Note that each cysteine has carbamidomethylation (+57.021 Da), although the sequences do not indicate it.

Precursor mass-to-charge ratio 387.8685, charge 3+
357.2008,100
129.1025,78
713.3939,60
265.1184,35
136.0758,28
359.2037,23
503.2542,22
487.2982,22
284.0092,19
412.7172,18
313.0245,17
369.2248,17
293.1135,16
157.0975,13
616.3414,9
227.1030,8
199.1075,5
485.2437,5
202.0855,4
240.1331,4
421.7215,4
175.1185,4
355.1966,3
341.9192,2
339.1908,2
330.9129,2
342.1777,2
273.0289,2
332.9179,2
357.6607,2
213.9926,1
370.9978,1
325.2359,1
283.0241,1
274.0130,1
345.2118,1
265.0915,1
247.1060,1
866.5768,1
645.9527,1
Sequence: GVYEPEKPSR
Posterior probability: 0.99
Mods: none
Molecular formula: C51H80N14O17
Calculated monoisotopic mass: 1160.5826 Da
Protein: Fanconi anemia group M protein (FANCM, Q8IYD8)
Species: Homo sapiens
Measured neutral mass: 1160.584 Da
Peak labels:
129.1025 a2
136.0758 Imm-Y
157.0975 b2
175.1185 y1
199.1075 internal EP-CO
227.1030 internal EP
265.1184 internal YE-CO
293.1135 internal YE
342.1777 y3-NH3
355.1966 internal PEK
357.2008 y6++
359.2037 y3
412.7172 y7-H2O++
421.7215 y7++
487.2982 y4
503.2542 y8++
616.3414 y5
713.3939 y6

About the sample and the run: Organism: Homo sapiens. Fragmentation technique: HCD.